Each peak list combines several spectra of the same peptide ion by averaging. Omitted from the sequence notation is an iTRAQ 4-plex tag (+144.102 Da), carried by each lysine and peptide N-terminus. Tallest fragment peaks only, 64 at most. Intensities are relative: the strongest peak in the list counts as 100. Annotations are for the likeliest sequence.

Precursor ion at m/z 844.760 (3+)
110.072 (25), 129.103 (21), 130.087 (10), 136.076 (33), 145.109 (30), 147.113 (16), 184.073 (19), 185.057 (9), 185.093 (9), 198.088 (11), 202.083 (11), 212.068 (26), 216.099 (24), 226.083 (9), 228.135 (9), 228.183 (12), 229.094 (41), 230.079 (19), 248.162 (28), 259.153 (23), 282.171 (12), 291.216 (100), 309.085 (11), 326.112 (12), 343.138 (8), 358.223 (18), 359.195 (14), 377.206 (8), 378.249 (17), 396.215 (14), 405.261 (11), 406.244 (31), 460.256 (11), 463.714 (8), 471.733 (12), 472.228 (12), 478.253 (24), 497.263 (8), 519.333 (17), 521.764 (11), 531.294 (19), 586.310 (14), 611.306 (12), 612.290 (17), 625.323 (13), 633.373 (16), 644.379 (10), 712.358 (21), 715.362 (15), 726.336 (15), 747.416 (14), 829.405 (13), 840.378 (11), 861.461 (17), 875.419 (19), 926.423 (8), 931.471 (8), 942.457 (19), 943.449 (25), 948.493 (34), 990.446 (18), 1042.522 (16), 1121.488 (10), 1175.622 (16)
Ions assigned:
291.216 → y1
406.244 → y2
519.333 → y3
633.373 → y4
747.416 → y5
861.461 → y6
948.493 → y7
531.294 → y8++
1175.622 → y10
259.153 → b1
358.223 → b2
586.310 → b4
942.457 → b7
931.471 → y7-NH3
198.088 → internal-TGG-H2O
216.099 → internal-TGG
228.135 → internal-GGL
343.138 → internal-NNN
145.109 → whole tag
Rank 1: NVNNQNNVNTTGGLSNNNLDK
Probability correct: 99%
Next best: none
Mods: only the fixed ones
Chemical formula: C96[13C]6H170N34[15N]2O39
Share of listed intensity explained: 38%

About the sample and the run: Source organism: Plasmodium falciparum. Dissociation method: HCD.